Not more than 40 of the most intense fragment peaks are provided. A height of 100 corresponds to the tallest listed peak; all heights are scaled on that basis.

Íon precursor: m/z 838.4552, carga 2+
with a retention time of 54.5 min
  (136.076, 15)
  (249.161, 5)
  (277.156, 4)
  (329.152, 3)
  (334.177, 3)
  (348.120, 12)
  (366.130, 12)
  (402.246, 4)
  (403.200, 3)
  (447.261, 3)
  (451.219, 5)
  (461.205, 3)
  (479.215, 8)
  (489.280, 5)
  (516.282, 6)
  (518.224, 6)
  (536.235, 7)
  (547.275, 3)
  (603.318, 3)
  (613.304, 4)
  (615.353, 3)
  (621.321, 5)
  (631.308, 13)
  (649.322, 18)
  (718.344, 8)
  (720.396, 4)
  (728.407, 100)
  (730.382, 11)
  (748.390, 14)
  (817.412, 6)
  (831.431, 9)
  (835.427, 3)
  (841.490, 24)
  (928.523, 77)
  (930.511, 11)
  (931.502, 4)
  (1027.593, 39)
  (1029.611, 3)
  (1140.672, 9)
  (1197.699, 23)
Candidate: N[Deamidated]SYLGLVSLPAASVAGR (high)
Mods: deamidation on N1
Theoretical neutral mass: 1674.8941 Da
Mass error: +1.1 ppm
Bond coverage: 9 of 16
Peak annotations:
728.41,y8
928.52,y10
1027.59,y11
841.49,y9
1197.70,y13
649.32,b6
136.08,imm. Y
748.39,b7
631.31,b6-H2O
366.13,b3
348.12,b3-H2O
730.38,b7-H2O
1140.67,y12
479.22,b4
536.24,b5
518.22,b5-H2O
817.41,b8-H2O
249.16,int(YL-CO)
489.28,y5
451.22,a4
621.32,a6
402.25,y4
277.16,int(YL)
720.40,a7
461.21,b4-H2O
835.43,b8
334.18,int(YLG)
447.26,int(YLGL)

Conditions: Sample organism: Homo sapiens. The peptides come from proteins digested with trypsin. MS/MS fragmentation: HCD.